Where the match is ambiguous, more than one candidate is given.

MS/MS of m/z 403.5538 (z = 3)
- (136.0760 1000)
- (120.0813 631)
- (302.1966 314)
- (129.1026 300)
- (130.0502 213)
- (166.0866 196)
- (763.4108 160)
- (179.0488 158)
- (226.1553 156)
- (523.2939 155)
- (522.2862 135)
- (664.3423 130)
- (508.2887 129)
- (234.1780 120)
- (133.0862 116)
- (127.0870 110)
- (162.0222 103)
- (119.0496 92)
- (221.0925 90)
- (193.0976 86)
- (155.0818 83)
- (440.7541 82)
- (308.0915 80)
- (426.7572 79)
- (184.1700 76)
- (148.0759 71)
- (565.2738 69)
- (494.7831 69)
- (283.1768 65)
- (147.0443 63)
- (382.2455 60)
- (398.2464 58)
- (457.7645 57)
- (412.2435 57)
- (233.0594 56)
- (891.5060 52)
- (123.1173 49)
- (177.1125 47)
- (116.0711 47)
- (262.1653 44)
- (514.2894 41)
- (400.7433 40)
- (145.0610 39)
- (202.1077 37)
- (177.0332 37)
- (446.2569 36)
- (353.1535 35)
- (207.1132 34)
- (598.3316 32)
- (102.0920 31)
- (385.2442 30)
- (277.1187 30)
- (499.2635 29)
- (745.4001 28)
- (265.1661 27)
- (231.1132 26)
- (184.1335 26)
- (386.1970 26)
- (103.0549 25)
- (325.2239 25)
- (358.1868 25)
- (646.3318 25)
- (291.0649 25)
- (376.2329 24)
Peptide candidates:
* YGPKVVRNEF	0.99
PTMs: none; Molecular formula: C56H85N15O15; Intensity explained: 57%; Protein's organism: Mus musculus; Observed mass: 1207.640 Da; Residues whose order the peaks leave open: none
Labelled peaks:
- (136.0760 1000) <Y immonium>
- (120.0813 631) <F immonium>
- (302.1966 314) <?>
- (129.1026 300) <?>
- (130.0502 213) <?>
- (166.0866 196) <y1>
- (763.4108 160) <y6>
- (179.0488 158) <?>
- (226.1553 156) <int. PK>
- (523.2939 155) <y9²⁺>
- (522.2862 135) <b9²⁺>
- (664.3423 130) <y5>
- (508.2887 129) <?>
- (234.1780 120) <?>
- (133.0862 116) <?>
- (127.0870 110) <int. GP-CO>
- (162.0222 103) <?>
- (119.0496 92) <?>
- (221.0925 90) <b2>
- (193.0976 86) <a2>
- (155.0818 83) <int. GP>
- (440.7541 82) <?>
- (308.0915 80) <?>
- (426.7572 79) <?>
- (184.1700 76) <?>
- (148.0759 71) <y1-H2O>
- (565.2738 69) <y4>
- (494.7831 69) <y8²⁺>
- (283.1768 65) <int. GPK>
- (147.0443 63) <?>
- (382.2455 60) <int. GPKV>
- (398.2464 58) <?>
- (457.7645 57) <b8²⁺>
- (412.2435 57) <?>
- (233.0594 56) <?>
- (891.5060 52) <y7>
- (123.1173 49) <?>
- (177.1125 47) <?>
- (116.0711 47) <?>
- (262.1653 44) <?>
- (514.2894 41) <y9-H2O²⁺>
- (400.7433 40) <b7²⁺>
- (145.0610 39) <?>
- (202.1077 37) <?>
- (177.0332 37) <?>
- (446.2569 36) <y7²⁺>
- (353.1535 35) <?>
- (207.1132 34) <?>
- (598.3316 32) <?>
- (102.0920 31) <?>
- (385.2442 30) <?>
- (277.1187 30) <y2-H2O>
- (499.2635 29) <int. VRNE>
- (745.4001 28) <y6-H2O>
- (265.1661 27) <?>
- (231.1132 26) <?>
- (184.1335 26) <?>
- (386.1970 26) <?>
- (103.0549 25) <?>
- (325.2239 25) <int. PKV>
- (358.1868 25) <?>
- (646.3318 25) <y5-H2O>
- (291.0649 25) <?>
- (376.2329 24) <?>

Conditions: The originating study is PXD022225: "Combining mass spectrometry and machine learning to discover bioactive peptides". Origin (species): Mus musculus. These are peptides measured without any protease digest. Frag. method: HCD.